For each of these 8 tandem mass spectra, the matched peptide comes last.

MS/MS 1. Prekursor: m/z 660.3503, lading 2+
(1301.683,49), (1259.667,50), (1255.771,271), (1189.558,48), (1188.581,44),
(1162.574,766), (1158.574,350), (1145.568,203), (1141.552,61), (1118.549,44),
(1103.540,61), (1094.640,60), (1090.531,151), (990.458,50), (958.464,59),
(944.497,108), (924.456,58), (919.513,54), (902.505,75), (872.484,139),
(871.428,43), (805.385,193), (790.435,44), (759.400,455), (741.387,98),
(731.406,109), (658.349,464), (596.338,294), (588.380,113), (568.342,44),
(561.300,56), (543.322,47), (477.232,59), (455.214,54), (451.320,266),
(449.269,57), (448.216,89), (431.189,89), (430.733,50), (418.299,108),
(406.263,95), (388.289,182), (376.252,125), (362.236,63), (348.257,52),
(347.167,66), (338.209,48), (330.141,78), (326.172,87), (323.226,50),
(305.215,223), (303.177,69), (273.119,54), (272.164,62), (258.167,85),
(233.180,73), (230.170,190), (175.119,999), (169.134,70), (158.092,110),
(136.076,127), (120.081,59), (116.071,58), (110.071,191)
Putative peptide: [+304.2071]-GSFYITGDR
Posterior probability: 0.99
Elemental formula: C53[13C]7H91N13[15N]2O18
Precursor error: +1.4 ppm
Share of listed intensity explained: 38%
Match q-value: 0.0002
Taxon: Mus musculus
Neutral mass: 1318.686 Da
Peak annotations:
(1301.683,49) [unknown], (1259.667,50) [unknown], (1255.771,271) [unknown], (1189.558,48) [unknown], (1188.581,44) [unknown],
(1162.574,766) [unknown], (1158.574,350) [unknown], (1145.568,203) [unknown], (1141.552,61) [unknown], (1118.549,44) [unknown],
(1103.540,61) [unknown], (1094.640,60) [unknown], (1090.531,151) [unknown], (990.458,50) [unknown], (958.464,59) [y8],
(944.497,108) [unknown], (924.456,58) [unknown], (919.513,54) [unknown], (902.505,75) [unknown], (872.484,139) [b5],
(871.428,43) [y7], (805.385,193) [unknown], (790.435,44) [unknown], (759.400,455) [b4], (741.387,98) [b4-H2O],
(731.406,109) [a4], (658.349,464) [unknown], (596.338,294) [b3], (588.380,113) [unknown], (568.342,44) [a3],
(561.300,56) [y5], (543.322,47) [unknown], (477.232,59) [unknown], (455.214,54) [unknown], (451.320,266) [unknown],
(449.269,57) [b2], (448.216,89) [y4], (431.189,89) [y4-NH3], (430.733,50) [unknown], (418.299,108) [unknown],
(406.263,95) [unknown], (388.289,182) [unknown], (376.252,125) [unknown], (362.236,63) [b1], (348.257,52) [unknown],
(347.167,66) [y3], (338.209,48) [unknown], (330.141,78) [y3-NH3], (326.172,87) [unknown], (323.226,50) [unknown],
(305.215,223) [cleaved tag], (303.177,69) [unknown], (273.119,54) [y2-NH3], (272.164,62) [unknown], (258.167,85) [unknown],
(233.180,73) [unknown], (230.170,190) [unknown], (175.119,999) [y1], (169.134,70) [unknown], (158.092,110) [y1-NH3],
(136.076,127) [immonium Y], (120.081,59) [immonium F], (116.071,58) [unknown], (110.071,191) [unknown]

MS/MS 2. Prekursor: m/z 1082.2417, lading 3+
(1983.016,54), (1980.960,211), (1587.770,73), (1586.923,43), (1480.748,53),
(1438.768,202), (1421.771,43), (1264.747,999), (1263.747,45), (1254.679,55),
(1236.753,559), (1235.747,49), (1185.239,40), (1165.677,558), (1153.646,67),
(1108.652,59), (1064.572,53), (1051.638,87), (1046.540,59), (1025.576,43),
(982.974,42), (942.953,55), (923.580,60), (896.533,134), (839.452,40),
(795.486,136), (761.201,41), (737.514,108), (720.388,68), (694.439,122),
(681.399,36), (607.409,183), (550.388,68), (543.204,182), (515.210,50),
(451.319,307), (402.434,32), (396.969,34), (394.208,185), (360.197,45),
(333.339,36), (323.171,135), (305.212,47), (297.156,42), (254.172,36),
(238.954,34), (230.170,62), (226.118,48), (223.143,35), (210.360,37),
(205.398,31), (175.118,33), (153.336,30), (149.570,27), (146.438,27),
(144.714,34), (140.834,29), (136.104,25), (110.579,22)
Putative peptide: [+304.2071]-K[+304.2071]GEQGGVPPQAC[+45.9877]PSTAGETTSGVK[+304.2071]
Posterior probability: 0.90
Taxon: Mus musculus
Neutral mass: 3243.703 Da
Peak annotations:
(1983.016,54) [unknown], (1980.960,211) [y17], (1587.770,73) [y13], (1586.923,43) [b10], (1480.748,53) [unknown],
(1438.768,202) [y12], (1421.771,43) [unknown], (1264.747,999) [b7], (1263.747,45) [unknown], (1254.679,55) [y10],
(1236.753,559) [a7], (1235.747,49) [unknown], (1185.239,40) [unknown], (1165.677,558) [b6], (1153.646,67) [unknown],
(1108.652,59) [b5], (1064.572,53) [unknown], (1051.638,87) [b4], (1046.540,59) [b15(2+)], (1025.576,43) [y7],
(982.974,42) [unknown], (942.953,55) [unknown], (923.580,60) [b3], (896.533,134) [y6], (839.452,40) [unknown],
(795.486,136) [y5], (761.201,41) [unknown], (737.514,108) [b1], (720.388,68) [unknown], (694.439,122) [y4],
(681.399,36) [b8(2+)], (607.409,183) [y3], (550.388,68) [y2], (543.204,182) [internal-PPQAC[+45.9877]], (515.210,50) [unknown],
(451.319,307) [y1], (402.434,32) [unknown], (396.969,34) [unknown], (394.208,185) [internal-PPQA], (360.197,45) [unknown],
(333.339,36) [unknown], (323.171,135) [internal-PPQ], (305.212,47) [cleaved tag], (297.156,42) [internal-PQA], (254.172,36) [unknown],
(238.954,34) [unknown], (230.170,62) [unknown], (226.118,48) [internal-PQ], (223.143,35) [unknown], (210.360,37) [unknown],
(205.398,31) [unknown], (175.118,33) [unknown], (153.336,30) [unknown], (149.570,27) [unknown], (146.438,27) [unknown],
(144.714,34) [unknown], (140.834,29) [unknown], (136.104,25) [unknown], (110.579,22) [unknown]

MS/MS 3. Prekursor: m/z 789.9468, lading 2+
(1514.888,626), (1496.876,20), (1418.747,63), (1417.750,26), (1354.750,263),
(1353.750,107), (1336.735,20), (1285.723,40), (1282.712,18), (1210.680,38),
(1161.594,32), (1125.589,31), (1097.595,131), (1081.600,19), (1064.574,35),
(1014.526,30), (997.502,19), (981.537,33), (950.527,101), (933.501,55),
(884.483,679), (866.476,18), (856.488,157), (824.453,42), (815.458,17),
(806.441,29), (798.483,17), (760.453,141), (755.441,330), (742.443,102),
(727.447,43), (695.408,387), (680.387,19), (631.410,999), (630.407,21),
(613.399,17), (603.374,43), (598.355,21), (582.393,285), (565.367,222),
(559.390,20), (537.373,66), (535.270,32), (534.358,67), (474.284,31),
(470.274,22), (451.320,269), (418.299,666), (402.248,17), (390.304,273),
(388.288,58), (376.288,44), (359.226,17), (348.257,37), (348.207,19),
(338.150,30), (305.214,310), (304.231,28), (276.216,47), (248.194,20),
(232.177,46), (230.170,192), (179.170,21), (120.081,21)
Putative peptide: [+304.2071]-IFTEWM[+15.9949]K[+304.2071]
Posterior probability: 0.90
Elemental formula: C62[13C]14H117N11[15N]4O18S
Precursor error: +1.1 ppm
Share of listed intensity explained: 30%
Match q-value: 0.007
Neutral mass: 1577.879 Da
Peak annotations:
(1514.888,626) [unknown], (1496.876,20) [unknown], (1418.747,63) [unknown], (1417.750,26) [unknown], (1354.750,263) [unknown],
(1353.750,107) [unknown], (1336.735,20) [unknown], (1285.723,40) [unknown], (1282.712,18) [unknown], (1210.680,38) [unknown],
(1161.594,32) [y6], (1125.589,31) [unknown], (1097.595,131) [y6-CH4SO], (1081.600,19) [unknown], (1064.574,35) [b6-CH4SO],
(1014.526,30) [y5], (997.502,19) [y5-NH3], (981.537,33) [b5], (950.527,101) [y5-CH4SO], (933.501,55) [unknown],
(884.483,679) [unknown], (866.476,18) [unknown], (856.488,157) [unknown], (824.453,42) [unknown], (815.458,17) [unknown],
(806.441,29) [unknown], (798.483,17) [unknown], (760.453,141) [unknown], (755.441,330) [unknown], (742.443,102) [unknown],
(727.447,43) [unknown], (695.408,387) [unknown], (680.387,19) [unknown], (631.410,999) [unknown], (630.407,21) [unknown],
(613.399,17) [unknown], (603.374,43) [unknown], (598.355,21) [y2], (582.393,285) [unknown], (565.367,222) [b2],
(559.390,20) [unknown], (537.373,66) [a2], (535.270,32) [unknown], (534.358,67) [y2-CH4SO], (474.284,31) [unknown],
(470.274,22) [unknown], (451.320,269) [y1], (418.299,666) [b1], (402.248,17) [unknown], (390.304,273) [a1],
(388.288,58) [unknown], (376.288,44) [unknown], (359.226,17) [unknown], (348.257,37) [unknown], (348.207,19) [unknown],
(338.150,30) [unknown], (305.214,310) [cleaved tag], (304.231,28) [unknown], (276.216,47) [unknown], (248.194,20) [unknown],
(232.177,46) [unknown], (230.170,192) [unknown], (179.170,21) [unknown], (120.081,21) [immonium F]

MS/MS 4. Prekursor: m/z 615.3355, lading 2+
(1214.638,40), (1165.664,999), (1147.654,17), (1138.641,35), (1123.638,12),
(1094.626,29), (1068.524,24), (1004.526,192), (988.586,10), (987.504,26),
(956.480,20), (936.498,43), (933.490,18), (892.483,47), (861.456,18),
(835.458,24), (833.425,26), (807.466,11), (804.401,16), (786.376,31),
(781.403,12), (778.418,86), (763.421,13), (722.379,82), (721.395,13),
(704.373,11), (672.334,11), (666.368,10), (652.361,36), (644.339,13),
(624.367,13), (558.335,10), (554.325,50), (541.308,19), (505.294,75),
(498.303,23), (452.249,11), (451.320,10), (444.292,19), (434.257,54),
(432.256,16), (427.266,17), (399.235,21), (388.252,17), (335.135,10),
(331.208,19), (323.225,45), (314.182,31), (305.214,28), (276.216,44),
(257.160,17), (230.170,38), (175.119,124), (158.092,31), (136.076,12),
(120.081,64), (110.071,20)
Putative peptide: [+304.2071]-M[+15.9949]GYNIGVR
Posterior probability: 0.99
Elemental formula: C47[13C]7H89N13[15N]2O15S
Precursor error: +0.5 ppm
Share of listed intensity explained: 24%
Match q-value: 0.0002
Taxon: Mus musculus
Neutral mass: 1228.656 Da
Peak annotations:
(1214.638,40) [unknown], (1165.664,999) [unknown], (1147.654,17) [unknown], (1138.641,35) [unknown], (1123.638,12) [unknown],
(1094.626,29) [unknown], (1068.524,24) [unknown], (1004.526,192) [unknown], (988.586,10) [unknown], (987.504,26) [unknown],
(956.480,20) [b6], (936.498,43) [unknown], (933.490,18) [unknown], (892.483,47) [b6-CH4SO], (861.456,18) [unknown],
(835.458,24) [b5-CH4SO], (833.425,26) [unknown], (807.466,11) [unknown], (804.401,16) [unknown], (786.376,31) [b4],
(781.403,12) [unknown], (778.418,86) [y7], (763.421,13) [unknown], (722.379,82) [b4-CH4SO], (721.395,13) [y6],
(704.373,11) [y6-NH3], (672.334,11) [b3], (666.368,10) [unknown], (652.361,36) [unknown], (644.339,13) [a3],
(624.367,13) [unknown], (558.335,10) [y5], (554.325,50) [unknown], (541.308,19) [y5-NH3], (505.294,75) [unknown],
(498.303,23) [unknown], (452.249,11) [b1], (451.320,10) [unknown], (444.292,19) [y4], (434.257,54) [unknown],
(432.256,16) [unknown], (427.266,17) [y4-NH3], (399.235,21) [unknown], (388.252,17) [unknown], (335.135,10) [unknown],
(331.208,19) [y3], (323.225,45) [unknown], (314.182,31) [y3-NH3], (305.214,28) [cleaved tag], (276.216,44) [unknown],
(257.160,17) [y2-NH3], (230.170,38) [unknown], (175.119,124) [y1], (158.092,31) [y1-NH3], (136.076,12) [immonium Y],
(120.081,64) [unknown], (110.071,20) [unknown]

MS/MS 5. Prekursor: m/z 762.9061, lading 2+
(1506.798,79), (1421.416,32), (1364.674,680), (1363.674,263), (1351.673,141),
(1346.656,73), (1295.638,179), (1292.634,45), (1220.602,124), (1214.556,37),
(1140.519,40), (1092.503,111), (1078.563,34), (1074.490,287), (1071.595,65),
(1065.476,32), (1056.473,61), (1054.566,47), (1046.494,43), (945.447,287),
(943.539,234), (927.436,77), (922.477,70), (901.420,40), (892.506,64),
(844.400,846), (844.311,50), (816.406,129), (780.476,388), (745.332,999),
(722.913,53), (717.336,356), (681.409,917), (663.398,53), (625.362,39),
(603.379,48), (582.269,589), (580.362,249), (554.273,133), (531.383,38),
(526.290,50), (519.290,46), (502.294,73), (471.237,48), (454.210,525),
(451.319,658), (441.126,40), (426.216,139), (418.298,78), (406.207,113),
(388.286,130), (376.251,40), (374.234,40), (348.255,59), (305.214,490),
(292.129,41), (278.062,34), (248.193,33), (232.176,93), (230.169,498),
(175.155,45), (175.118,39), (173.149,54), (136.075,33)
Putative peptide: [+304.2071]-C[+45.9877]QYVTEK[+304.2071]
Posterior probability: 0.90
Neutral mass: 1523.798 Da
Peak annotations:
(1506.798,79) [unknown], (1421.416,32) [unknown], (1364.674,680) [unknown], (1363.674,263) [unknown], (1351.673,141) [unknown],
(1346.656,73) [unknown], (1295.638,179) [unknown], (1292.634,45) [unknown], (1220.602,124) [unknown], (1214.556,37) [unknown],
(1140.519,40) [unknown], (1092.503,111) [unknown], (1078.563,34) [unknown], (1074.490,287) [b6], (1071.595,65) [y6],
(1065.476,32) [unknown], (1056.473,61) [b6-H2O], (1054.566,47) [y6-NH3], (1046.494,43) [a6], (945.447,287) [b5],
(943.539,234) [y5], (927.436,77) [b5-H2O], (922.477,70) [unknown], (901.420,40) [unknown], (892.506,64) [unknown],
(844.400,846) [b4], (844.311,50) [unknown], (816.406,129) [a4], (780.476,388) [y4], (745.332,999) [b3],
(722.913,53) [unknown], (717.336,356) [a3], (681.409,917) [y3], (663.398,53) [y3-H2O], (625.362,39) [unknown],
(603.379,48) [unknown], (582.269,589) [b2], (580.362,249) [y2], (554.273,133) [a2], (531.383,38) [unknown],
(526.290,50) [unknown], (519.290,46) [unknown], (502.294,73) [unknown], (471.237,48) [unknown], (454.210,525) [b1],
(451.319,658) [y1], (441.126,40) [unknown], (426.216,139) [a1], (418.298,78) [unknown], (406.207,113) [unknown],
(388.286,130) [unknown], (376.251,40) [unknown], (374.234,40) [unknown], (348.255,59) [unknown], (305.214,490) [cleaved tag],
(292.129,41) [internal-QY], (278.062,34) [unknown], (248.193,33) [unknown], (232.176,93) [unknown], (230.169,498) [unknown],
(175.155,45) [unknown], (175.118,39) [unknown], (173.149,54) [unknown], (136.075,33) [immonium Y]

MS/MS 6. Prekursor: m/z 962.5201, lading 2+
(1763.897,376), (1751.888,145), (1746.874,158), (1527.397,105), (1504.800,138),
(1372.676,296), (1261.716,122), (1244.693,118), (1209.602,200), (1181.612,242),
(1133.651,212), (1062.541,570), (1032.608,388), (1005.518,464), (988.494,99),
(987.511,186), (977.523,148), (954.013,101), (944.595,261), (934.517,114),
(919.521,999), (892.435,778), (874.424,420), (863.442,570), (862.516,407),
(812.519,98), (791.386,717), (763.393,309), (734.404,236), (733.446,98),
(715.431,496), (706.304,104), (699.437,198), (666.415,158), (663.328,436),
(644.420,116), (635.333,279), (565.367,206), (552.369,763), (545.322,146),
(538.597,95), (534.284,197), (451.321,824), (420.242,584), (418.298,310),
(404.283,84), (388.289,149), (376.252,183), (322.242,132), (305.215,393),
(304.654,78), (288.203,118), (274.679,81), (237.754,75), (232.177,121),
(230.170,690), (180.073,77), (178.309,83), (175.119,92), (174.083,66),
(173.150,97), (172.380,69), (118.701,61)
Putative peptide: [+304.2071]-DNEQTIGFYTK[+304.2071]
Posterior probability: 0.99
Elemental formula: C74[13C]14H136N16[15N]4O27
Precursor error: +1.1 ppm
Share of listed intensity explained: 63%
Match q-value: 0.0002
Taxon: Mus musculus
Neutral mass: 1923.026 Da
Peak annotations:
(1763.897,376) [unknown], (1751.888,145) [unknown], (1746.874,158) [unknown], (1527.397,105) [unknown], (1504.800,138) [y10],
(1372.676,296) [b9], (1261.716,122) [y8], (1244.693,118) [y8-NH3], (1209.602,200) [b8], (1181.612,242) [a8],
(1133.651,212) [y7], (1062.541,570) [b7], (1032.608,388) [y6], (1005.518,464) [b6], (988.494,99) [b6-NH3],
(987.511,186) [b6-H2O], (977.523,148) [a6], (954.013,101) [parent-NH3(2+)], (944.595,261) [unknown], (934.517,114) [unknown],
(919.521,999) [y5], (892.435,778) [b5], (874.424,420) [b5-H2O], (863.442,570) [unknown], (862.516,407) [unknown],
(812.519,98) [unknown], (791.386,717) [b4], (763.393,309) [a4], (734.404,236) [unknown], (733.446,98) [unknown],
(715.431,496) [y3], (706.304,104) [unknown], (699.437,198) [unknown], (666.415,158) [unknown], (663.328,436) [b3],
(644.420,116) [unknown], (635.333,279) [a3], (565.367,206) [unknown], (552.369,763) [y2], (545.322,146) [unknown],
(538.597,95) [unknown], (534.284,197) [b2], (451.321,824) [y1], (420.242,584) [b1], (418.298,310) [unknown],
(404.283,84) [unknown], (388.289,149) [unknown], (376.252,183) [unknown], (322.242,132) [unknown], (305.215,393) [cleaved tag],
(304.654,78) [unknown], (288.203,118) [unknown], (274.679,81) [unknown], (237.754,75) [unknown], (232.177,121) [unknown],
(230.170,690) [unknown], (180.073,77) [unknown], (178.309,83) [unknown], (175.119,92) [unknown], (174.083,66) [unknown],
(173.150,97) [unknown], (172.380,69) [unknown], (118.701,61) [unknown]

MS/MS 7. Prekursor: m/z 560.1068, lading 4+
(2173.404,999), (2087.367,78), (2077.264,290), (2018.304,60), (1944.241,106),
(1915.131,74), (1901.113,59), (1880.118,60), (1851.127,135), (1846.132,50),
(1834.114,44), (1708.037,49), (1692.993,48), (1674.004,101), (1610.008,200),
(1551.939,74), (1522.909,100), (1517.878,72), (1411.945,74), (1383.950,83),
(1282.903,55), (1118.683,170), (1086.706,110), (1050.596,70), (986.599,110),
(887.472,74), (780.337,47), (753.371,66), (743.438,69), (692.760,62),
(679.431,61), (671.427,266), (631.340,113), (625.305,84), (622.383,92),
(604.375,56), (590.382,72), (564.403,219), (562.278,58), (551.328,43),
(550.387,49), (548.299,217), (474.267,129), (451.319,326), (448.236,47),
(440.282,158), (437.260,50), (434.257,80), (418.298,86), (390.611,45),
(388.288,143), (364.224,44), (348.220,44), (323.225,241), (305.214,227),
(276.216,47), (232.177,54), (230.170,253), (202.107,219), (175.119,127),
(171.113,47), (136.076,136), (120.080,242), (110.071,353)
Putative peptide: [+304.2071]-K[+304.2071]K[+304.2071]LEM[+15.9949]DLK[+304.2071]
Posterior probability: 0.90
Elemental formula: C76[13C]28H181N15[15N]8O26S
Precursor error: +0.4 ppm
Share of listed intensity explained: 17%
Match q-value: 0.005
Taxon: Mus musculus
Neutral mass: 2236.398 Da
Peak annotations:
(2173.404,999) [unknown], (2087.367,78) [unknown], (2077.264,290) [unknown], (2018.304,60) [unknown], (1944.241,106) [unknown],
(1915.131,74) [unknown], (1901.113,59) [unknown], (1880.118,60) [unknown], (1851.127,135) [unknown], (1846.132,50) [unknown],
(1834.114,44) [unknown], (1708.037,49) [unknown], (1692.993,48) [unknown], (1674.004,101) [b6], (1610.008,200) [b6-CH4SO],
(1551.939,74) [unknown], (1522.909,100) [unknown], (1517.878,72) [unknown], (1411.945,74) [b4], (1383.950,83) [a4],
(1282.903,55) [b3], (1118.683,170) [unknown], (1086.706,110) [unknown], (1050.596,70) [unknown], (986.599,110) [unknown],
(887.472,74) [unknown], (780.337,47) [unknown], (753.371,66) [unknown], (743.438,69) [unknown], (692.760,62) [unknown],
(679.431,61) [y3], (671.427,266) [unknown], (631.340,113) [unknown], (625.305,84) [unknown], (622.383,92) [unknown],
(604.375,56) [unknown], (590.382,72) [unknown], (564.403,219) [y2], (562.278,58) [unknown], (551.328,43) [unknown],
(550.387,49) [unknown], (548.299,217) [unknown], (474.267,129) [unknown], (451.319,326) [y1], (448.236,47) [unknown],
(440.282,158) [unknown], (437.260,50) [unknown], (434.257,80) [unknown], (418.298,86) [unknown], (390.611,45) [b2(3+)],
(388.288,143) [unknown], (364.224,44) [unknown], (348.220,44) [unknown], (323.225,241) [unknown], (305.214,227) [cleaved tag],
(276.216,47) [unknown], (232.177,54) [unknown], (230.170,253) [unknown], (202.107,219) [unknown], (175.119,127) [unknown],
(171.113,47) [unknown], (136.076,136) [unknown], (120.080,242) [unknown], (110.071,353) [unknown]

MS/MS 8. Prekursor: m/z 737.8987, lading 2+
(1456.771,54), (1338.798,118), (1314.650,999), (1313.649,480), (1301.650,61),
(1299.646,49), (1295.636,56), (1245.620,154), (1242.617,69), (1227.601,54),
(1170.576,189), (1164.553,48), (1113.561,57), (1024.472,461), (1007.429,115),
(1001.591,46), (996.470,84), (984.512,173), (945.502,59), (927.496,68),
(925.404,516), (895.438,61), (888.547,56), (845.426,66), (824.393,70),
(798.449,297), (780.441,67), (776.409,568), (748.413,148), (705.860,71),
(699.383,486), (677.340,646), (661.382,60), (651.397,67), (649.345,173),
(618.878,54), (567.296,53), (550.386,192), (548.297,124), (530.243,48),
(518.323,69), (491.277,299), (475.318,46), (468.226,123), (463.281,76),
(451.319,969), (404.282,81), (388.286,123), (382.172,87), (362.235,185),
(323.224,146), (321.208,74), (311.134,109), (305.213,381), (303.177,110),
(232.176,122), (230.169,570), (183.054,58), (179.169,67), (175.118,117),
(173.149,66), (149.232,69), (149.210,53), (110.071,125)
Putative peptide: [+304.2071]-GEGEVC[+45.9877]VK[+304.2071]
Posterior probability: 0.90
Taxon: Mus musculus
Neutral mass: 1473.783 Da
Peak annotations:
(1456.771,54) [unknown], (1338.798,118) [unknown], (1314.650,999) [unknown], (1313.649,480) [unknown], (1301.650,61) [unknown],
(1299.646,49) [unknown], (1295.636,56) [unknown], (1245.620,154) [unknown], (1242.617,69) [unknown], (1227.601,54) [unknown],
(1170.576,189) [unknown], (1164.553,48) [unknown], (1113.561,57) [y7], (1024.472,461) [b7], (1007.429,115) [unknown],
(1001.591,46) [unknown], (996.470,84) [unknown], (984.512,173) [y6], (945.502,59) [unknown], (927.496,68) [y5],
(925.404,516) [b6], (895.438,61) [unknown], (888.547,56) [unknown], (845.426,66) [unknown], (824.393,70) [unknown],
(798.449,297) [y4], (780.441,67) [y4-H2O], (776.409,568) [b5], (748.413,148) [a5], (705.860,71) [unknown],
(699.383,486) [y3], (677.340,646) [b4], (661.382,60) [unknown], (651.397,67) [unknown], (649.345,173) [a4],
(618.878,54) [unknown], (567.296,53) [unknown], (550.386,192) [y2], (548.297,124) [b3], (530.243,48) [unknown],
(518.323,69) [unknown], (491.277,299) [b2], (475.318,46) [unknown], (468.226,123) [unknown], (463.281,76) [a2],
(451.319,969) [y1], (404.282,81) [unknown], (388.286,123) [unknown], (382.172,87) [unknown], (362.235,185) [b1],
(323.224,146) [unknown], (321.208,74) [unknown], (311.134,109) [unknown], (305.213,381) [cleaved tag], (303.177,110) [unknown],
(232.176,122) [unknown], (230.169,570) [unknown], (183.054,58) [unknown], (179.169,67) [unknown], (175.118,117) [unknown],
(173.149,66) [unknown], (149.232,69) [unknown], (149.210,53) [unknown], (110.071,125) [unknown]

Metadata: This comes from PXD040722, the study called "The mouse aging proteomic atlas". This one is from Mus musculus. Enzymatic digestion was performed using trypsin. Acquisition instrument: Orbitrap Fusion Lumos.